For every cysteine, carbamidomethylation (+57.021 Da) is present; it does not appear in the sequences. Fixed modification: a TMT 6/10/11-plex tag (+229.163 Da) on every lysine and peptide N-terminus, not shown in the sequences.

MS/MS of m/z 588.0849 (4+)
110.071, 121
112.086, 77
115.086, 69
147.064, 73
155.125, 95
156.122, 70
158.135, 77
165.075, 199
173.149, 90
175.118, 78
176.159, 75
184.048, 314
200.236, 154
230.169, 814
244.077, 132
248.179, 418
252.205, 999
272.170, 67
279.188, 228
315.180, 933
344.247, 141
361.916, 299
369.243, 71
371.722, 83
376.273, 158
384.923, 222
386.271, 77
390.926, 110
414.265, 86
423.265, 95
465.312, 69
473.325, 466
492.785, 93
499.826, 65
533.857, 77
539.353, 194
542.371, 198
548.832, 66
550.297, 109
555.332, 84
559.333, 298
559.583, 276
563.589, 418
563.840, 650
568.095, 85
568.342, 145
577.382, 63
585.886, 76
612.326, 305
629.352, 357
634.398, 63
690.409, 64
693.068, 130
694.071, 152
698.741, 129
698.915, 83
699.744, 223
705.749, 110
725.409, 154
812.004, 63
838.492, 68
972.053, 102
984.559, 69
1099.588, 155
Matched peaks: {"y1": 376.273, "y2": 473.325, "y5^2": 542.371, "y5^3": 361.916, "b1": 386.271, "b4": 629.352, "b4^2": 315.180, "b5^2": 371.722, "b7": 984.559, "b7^2": 492.785, "b8": 1099.588, "b8^2": 550.297, "y5-17^2": 533.857, "y7-98^2": 634.398, "y8-98^2": 698.915, "y10-98^2": 812.004, "b4-17": 612.326, "b5-17": 725.409, "b6-17": 838.492, "prec-98^4": 563.589, "imm(R-17)": 112.086, "tag ion": 230.169, "prec-98^4 13C": 563.840}
ID: RAGDLLEDS(+79.97)PKRPK, probability 0.99
Formula: C91[13C]12H177N25[15N]3O31P; Monoisotopic mass: 2348.3186 Da; Matched intensity: 48%; Bonds covered: 8 of 13; Source protein: Hepatoma-derived growth factor (HDGF, P51858); Location: 157-170; Neutral mass: 2348.310 Da

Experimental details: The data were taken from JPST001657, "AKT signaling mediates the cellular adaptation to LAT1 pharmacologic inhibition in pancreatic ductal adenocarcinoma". This one is from Homo sapiens. Proteins were digested with trypsin. Instrument | Q Exactive.